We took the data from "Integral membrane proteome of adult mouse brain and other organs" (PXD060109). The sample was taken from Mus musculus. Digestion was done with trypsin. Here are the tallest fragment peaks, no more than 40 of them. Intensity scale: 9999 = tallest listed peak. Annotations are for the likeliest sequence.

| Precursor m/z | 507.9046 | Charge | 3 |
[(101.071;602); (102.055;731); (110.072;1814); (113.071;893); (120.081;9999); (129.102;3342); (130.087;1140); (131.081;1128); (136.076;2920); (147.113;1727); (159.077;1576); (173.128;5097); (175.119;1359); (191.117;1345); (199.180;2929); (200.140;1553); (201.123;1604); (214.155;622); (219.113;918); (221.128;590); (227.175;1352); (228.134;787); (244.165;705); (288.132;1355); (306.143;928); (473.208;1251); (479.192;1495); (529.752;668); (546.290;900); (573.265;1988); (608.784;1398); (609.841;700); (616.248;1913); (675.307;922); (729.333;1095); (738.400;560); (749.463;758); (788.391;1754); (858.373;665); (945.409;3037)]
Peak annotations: immonium E (102.055), immonium H (110.072), immonium F (120.081), y1-H2O (129.102), y1-NH3 (130.087), a2 (131.081), y1 (147.113), b2 (159.077), int SL-CO (173.128), int FA-CO (191.117), int SL (201.123), int FA (219.113), b3-H2O (288.132), b3 (306.143), y7(2+) (473.208), y3 (479.192), y8(2+) (529.752), y9(2+) (573.265), y10(2+) (608.784), y4 (616.248), y5 (729.333), y6 (858.373), y7 (945.409)
Proposed peptide: GTFASLSELHC(+57.02)D(+57.02)K (moderate) or GTFASLSELH(+57.02)C(+57.02)DK (very weak)
The peaks do not settle the modification site.